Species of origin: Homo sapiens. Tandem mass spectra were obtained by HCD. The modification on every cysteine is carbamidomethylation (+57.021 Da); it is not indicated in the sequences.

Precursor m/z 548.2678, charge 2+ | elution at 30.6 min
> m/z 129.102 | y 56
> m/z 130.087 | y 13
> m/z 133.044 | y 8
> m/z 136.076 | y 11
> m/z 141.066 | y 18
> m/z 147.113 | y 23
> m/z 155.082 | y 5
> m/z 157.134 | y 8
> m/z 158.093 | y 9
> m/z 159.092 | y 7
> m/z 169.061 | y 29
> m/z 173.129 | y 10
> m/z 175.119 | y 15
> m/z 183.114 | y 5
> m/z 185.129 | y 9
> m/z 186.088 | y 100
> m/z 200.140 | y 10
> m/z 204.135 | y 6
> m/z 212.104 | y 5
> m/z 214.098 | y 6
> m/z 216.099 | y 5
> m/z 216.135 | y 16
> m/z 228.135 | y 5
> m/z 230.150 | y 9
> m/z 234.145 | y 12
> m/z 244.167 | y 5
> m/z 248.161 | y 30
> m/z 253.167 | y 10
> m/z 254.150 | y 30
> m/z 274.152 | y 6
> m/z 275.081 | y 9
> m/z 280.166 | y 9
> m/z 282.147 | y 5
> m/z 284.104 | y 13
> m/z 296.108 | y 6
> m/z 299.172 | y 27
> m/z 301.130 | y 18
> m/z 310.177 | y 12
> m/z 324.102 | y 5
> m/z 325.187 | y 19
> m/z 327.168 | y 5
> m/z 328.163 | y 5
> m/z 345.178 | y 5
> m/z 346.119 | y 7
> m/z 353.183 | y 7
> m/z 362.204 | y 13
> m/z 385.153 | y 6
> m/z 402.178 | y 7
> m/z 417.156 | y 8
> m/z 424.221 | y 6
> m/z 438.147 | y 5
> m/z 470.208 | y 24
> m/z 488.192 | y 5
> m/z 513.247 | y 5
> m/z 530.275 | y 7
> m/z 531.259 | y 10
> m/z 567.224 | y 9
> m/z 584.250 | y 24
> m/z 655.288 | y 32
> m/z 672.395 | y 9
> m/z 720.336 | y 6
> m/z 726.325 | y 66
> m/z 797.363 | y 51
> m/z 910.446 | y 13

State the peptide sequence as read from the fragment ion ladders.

Taking the precursor at m/z 548.2678 with its charge of 2+, we get a neutral mass of 1094.521 Da.

The y ladder begins at 19.018 (water plus a proton) and is read from the C-terminus:
y1 147.113: +128.095 = K
y2 310.177: +163.064 = Y
y3 470.208: +160.031 = C(+57.02)
y4 584.250: +114.042 = N
y5 655.288: +71.038 = A
y6 726.325: +71.037 = A
y7 797.363: +71.038 = A
y8 910.446: +113.083 = L/I
Whole peptide (MH+) minus the last y ion: 185.08 = a gap (could be A + N, or G + Q, in either order)

b series, N-terminal end first, starting from the mass of a proton (1.007):
b2 186.088: +185.081 = a gap (could be A + N, or G + Q, in either order)
b3 299.172: +113.084 = L/I

Together the steps give [185.081]LAAANCYK, with each open stretch written as its mass. L is written for L/I.

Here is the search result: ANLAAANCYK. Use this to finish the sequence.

AN weighs 185.080, for the gap of 185.081.
The peptide's calculated mass is 1094.518 Da.

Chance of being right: 0.99
Ions assigned: y1-H2O at 129.10, y1-NH3 at 130.09, imm. C(cam) at 133.04, imm. Y at 136.08, y1 at 147.11, int(LA-CO) at 157.13, a2 at 158.09, b2-NH3 at 169.06, int(LA) at 185.13, b2 at 186.09, int(NL-CO) at 200.14, int(NL) at 228.14, int(NC) at 275.08, b3-NH3 at 282.15, int(CY-CO) at 296.11, b3 at 299.17, y2 at 310.18, int(CY) at 324.10, int(AAAN) at 328.16, int(ANC) at 346.12, b4-NH3 at 353.18, int(AANC) at 417.16, b5-NH3 at 424.22, int(NCY) at 438.15, y3 at 470.21, y4-NH3 at 567.22, y4 at 584.25, y5 at 655.29, y6 at 726.33, y7 at 797.36, y8 at 910.45